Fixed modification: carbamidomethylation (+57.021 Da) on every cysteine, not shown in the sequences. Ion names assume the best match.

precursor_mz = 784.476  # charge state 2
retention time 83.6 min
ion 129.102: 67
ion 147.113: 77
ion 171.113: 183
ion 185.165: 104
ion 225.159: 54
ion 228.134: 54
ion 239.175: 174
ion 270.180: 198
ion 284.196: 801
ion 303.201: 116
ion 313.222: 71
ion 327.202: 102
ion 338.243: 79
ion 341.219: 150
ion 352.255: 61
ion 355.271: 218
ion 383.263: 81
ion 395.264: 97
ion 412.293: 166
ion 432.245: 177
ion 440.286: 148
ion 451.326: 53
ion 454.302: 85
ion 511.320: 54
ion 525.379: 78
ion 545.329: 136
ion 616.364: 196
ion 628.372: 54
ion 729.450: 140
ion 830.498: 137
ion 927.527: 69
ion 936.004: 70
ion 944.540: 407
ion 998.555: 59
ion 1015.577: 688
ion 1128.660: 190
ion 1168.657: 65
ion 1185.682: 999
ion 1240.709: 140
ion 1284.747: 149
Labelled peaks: 147.11 y1 +K, 303.20 y3 +GV, 432.25 y4 +E, 545.33 y5 +I, 616.36 y6 +A, 729.45 y7 +L, 830.50 y8 +T, 944.54 y9 +N, 1015.58 y10 +A, 1128.66 y11 +L, 1185.68 y12 +G, 1284.75 y13 +V, 171.11 b2 +LG, 284.20 b3 +L, 383.26 b4 +V, 440.29 b5 +G, 129.10 y1-H2O, 998.56 y10-NH3, 1168.66 y12-NH3, 355.27 a4, 412.29 a5, 270.18 int. GLV, 327.20 int. GLVG, 341.22 int. VGLA
Likeliest peptide: LGLVGLANTLAIEGVK (confidence 0.99)
PTMs: none; Theoretical neutral mass: 1566.9345 Da; Explained intensity: 81%; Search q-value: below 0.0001; Protein: Peroxisomal multifunctional enzyme type 2 (100123018, A0A7M7G8S9); Protein positions: 170-185; Organism: Nasonia vitripennis; Neutral mass: 1566.937 Da

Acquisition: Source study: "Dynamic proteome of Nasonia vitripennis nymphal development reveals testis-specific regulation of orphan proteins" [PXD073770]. In terms of species, the sample is from Nasonia vitripennis. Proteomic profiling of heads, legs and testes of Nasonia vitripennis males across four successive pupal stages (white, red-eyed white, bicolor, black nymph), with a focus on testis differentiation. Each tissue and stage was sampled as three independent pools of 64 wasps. Peptides were generated by digestion with trypsin. MS/MS acquired on Q Exactive HF.